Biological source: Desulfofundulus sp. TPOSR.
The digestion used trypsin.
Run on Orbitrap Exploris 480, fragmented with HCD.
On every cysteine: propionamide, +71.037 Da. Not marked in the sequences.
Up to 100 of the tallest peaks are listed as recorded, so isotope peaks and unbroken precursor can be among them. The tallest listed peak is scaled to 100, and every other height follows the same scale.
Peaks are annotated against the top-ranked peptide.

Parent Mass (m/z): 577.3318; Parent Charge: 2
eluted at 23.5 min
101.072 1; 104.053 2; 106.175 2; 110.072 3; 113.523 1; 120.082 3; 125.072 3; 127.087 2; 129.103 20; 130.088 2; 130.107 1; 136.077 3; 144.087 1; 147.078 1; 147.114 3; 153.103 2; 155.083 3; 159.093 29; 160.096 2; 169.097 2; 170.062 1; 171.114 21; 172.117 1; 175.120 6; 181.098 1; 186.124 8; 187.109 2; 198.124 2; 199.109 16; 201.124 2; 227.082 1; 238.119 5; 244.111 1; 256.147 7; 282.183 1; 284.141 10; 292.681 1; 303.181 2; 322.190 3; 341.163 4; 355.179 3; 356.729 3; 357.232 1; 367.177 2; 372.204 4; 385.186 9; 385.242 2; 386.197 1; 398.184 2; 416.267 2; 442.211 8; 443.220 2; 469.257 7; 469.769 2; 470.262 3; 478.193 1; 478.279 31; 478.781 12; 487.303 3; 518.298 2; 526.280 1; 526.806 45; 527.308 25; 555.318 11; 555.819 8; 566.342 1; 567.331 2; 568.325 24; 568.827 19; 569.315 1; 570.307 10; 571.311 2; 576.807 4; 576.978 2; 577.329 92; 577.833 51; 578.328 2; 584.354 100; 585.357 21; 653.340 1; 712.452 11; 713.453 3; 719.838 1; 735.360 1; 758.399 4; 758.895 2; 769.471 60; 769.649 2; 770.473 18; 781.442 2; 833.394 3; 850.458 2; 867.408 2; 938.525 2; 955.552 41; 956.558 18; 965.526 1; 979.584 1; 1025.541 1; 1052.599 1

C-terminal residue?
R (arginine).

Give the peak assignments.
y_1 (175.120), y_3 (303.181), y_4 (416.267), y_5 (487.303), y_6 (584.354), y_6++ (292.681), y_7 (712.452), y_7++ (356.729), y_8 (769.471), y_8++ (385.242), y_9 (955.552), y_9++ (478.279), y_10 (1052.599), y_10++ (526.806), b_2 (199.109), b_3 (385.186), b_4 (442.211), b_5 (570.307), y_6-NH3 (567.331), y_9-NH3 (938.525), y_9-NH3++ (469.769), y_10-NH3++ (518.298), b_2-H2O (181.098), b_3-H2O (367.177), a_2 (171.114), prec-H2O++ (568.325), prec++ (577.329), PA internal (169.097), GK internal (186.124), WG internal (244.111), PW-CO internal (256.147), PAL internal (282.183), PW internal (284.141), PWG internal (341.163), WGK internal (372.204), PWGK internal (469.257), imm(W) (159.093), imm(W) iso1 (160.096), a_2 iso1 (172.117), y_7++ iso1 (357.232), PWGK internal iso1 (470.262), y_9++ iso1 (478.781), y_10++ iso1 (527.308), prec-H2O++ iso1 (568.827), b_5 iso1 (571.311), prec++ iso1 (577.833), y_6 iso1 (585.357), y_7 iso1 (713.453), y_8 iso1 (770.473), y_9 iso1 (956.558)

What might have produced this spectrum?
  TPWGKPALGAR (prob. 0.99)

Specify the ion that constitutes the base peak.
The ion observed at m/z 584.354 is y_6. It represents the last 6 residues (PALGAR), charge 1+.

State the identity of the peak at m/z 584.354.
The signal at m/z 584.354 is annotated y_6: the last 6 residues (PALGAR), charge 1+.

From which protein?
Large ribosomal subunit protein uL2 (rplB, A0A6N7IMT9, Desulfofundulus thermobenzoicus), residues 247 to 257; the same sequence is also encoded elsewhere (other genes: 1).

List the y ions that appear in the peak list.
y1, y3, y4, y5, y6, y7, y8, y9 and y10.